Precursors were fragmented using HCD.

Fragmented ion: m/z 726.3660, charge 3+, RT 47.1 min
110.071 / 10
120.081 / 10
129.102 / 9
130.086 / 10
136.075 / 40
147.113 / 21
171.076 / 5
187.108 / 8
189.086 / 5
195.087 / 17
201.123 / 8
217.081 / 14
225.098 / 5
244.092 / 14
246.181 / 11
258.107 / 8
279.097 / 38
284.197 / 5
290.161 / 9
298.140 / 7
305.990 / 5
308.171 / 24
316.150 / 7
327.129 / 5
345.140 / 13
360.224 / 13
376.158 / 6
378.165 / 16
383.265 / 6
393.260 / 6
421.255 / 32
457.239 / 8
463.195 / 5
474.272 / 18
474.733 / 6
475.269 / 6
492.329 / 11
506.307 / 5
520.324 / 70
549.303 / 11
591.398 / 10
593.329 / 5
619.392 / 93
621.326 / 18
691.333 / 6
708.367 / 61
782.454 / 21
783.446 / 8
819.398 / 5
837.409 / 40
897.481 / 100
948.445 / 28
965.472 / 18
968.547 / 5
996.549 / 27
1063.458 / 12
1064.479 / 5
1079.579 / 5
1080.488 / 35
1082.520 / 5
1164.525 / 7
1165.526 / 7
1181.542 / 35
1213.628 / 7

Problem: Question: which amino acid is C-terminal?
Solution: Lysine (K)

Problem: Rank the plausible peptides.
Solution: HGIIVVYDVTDQESFNNVK - 99%

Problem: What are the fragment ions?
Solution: Imm-H = 110.071; Imm-F = 120.081; y1-H2O+ = 129.102; y1-NH3+ = 130.086; Imm-Y = 136.075; y1+ = 147.113; internal TD-CO = 189.086; b2+ = 195.087; internal VT = 201.123; internal TD = 217.081; internal DQ = 244.092; y2+ = 246.181; internal QE = 258.107; internal YD = 279.097; internal GII = 284.197; b3-H2O+ = 290.161; internal DVT-H2O = 298.140; b3+ = 308.171; internal DVT = 316.150; internal TDQ-H2O = 327.129; internal TDQ = 345.140; y3+ = 360.224; internal FNN = 376.158; internal VYD = 378.165; internal GIIV = 383.265; a4+ = 393.260; b4+ = 421.255; y4-NH3+ = 457.239; internal SFNN = 463.195; a5+ = 492.329; b5+ = 520.324; b10++ = 549.303; a6+ = 591.398; b6+ = 619.392; y6-NH3+ = 691.333; y6+ = 708.367; b7+ = 782.454; y7-H2O+ = 819.398; y7+ = 837.409; b8+ = 897.481; y8-NH3+ = 948.445; y8+ = 965.472; b9+ = 996.549; y9-NH3+ = 1063.458; b10-H2O+ = 1079.579; y9+ = 1080.488; y10-NH3+ = 1164.525; y10-NH3+ iso1 = 1165.526; y10+ = 1181.542

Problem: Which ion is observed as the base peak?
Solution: At m/z 897.481 the ion is b8+, which denotes the first 8 residues (HGIIVVYD), charge 1+.

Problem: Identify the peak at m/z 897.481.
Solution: At m/z 897.481: b8+, corresponding to the first 8 residues (HGIIVVYD), charge 1+.

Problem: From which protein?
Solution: Ras-related protein Rab-1A (RAB1A, P62820), residues 85 to 103.